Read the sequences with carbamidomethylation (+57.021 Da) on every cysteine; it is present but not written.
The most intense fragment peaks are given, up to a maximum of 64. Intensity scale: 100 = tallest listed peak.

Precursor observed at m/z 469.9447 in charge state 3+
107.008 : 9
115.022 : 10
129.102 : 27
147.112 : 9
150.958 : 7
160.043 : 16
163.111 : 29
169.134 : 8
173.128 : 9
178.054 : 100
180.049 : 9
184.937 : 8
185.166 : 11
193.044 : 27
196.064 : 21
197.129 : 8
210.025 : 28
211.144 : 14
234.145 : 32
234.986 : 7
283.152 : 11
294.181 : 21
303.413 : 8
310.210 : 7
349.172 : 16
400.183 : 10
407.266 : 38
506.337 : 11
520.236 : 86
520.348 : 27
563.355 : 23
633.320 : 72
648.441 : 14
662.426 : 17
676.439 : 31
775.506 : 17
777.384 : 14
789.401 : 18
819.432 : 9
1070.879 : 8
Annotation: 520.236 (y5) | 633.320 (y6) | 407.266 (b4) | 234.145 (y2) | 676.439 (b7) | 520.348 (b5) | 129.102 (y1-H2O) | 563.355 (PPVLVG internal) | 294.181 (PPV internal) | 789.401 (y8) | 775.506 (b8) | 349.172 (y3) | 648.441 (a7) | 211.144 (b2) | 506.337 (PPVLV internal) | 400.183 (LGND internal) | 147.112 (y1) | 197.129 (PV internal) | 169.134 (PV-CO internal) | 310.210 (PVL internal)
Candidate peptides:
- LPPVLVGVLGNDSK (secure, 99%)
Modified residues: none; Bond coverage: 10 of 13; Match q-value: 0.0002; Measured neutral mass: 1406.812 Da

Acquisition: Protein digestion was performed with trypsin. Data were collected with HCD fragmentation on Q Exactive.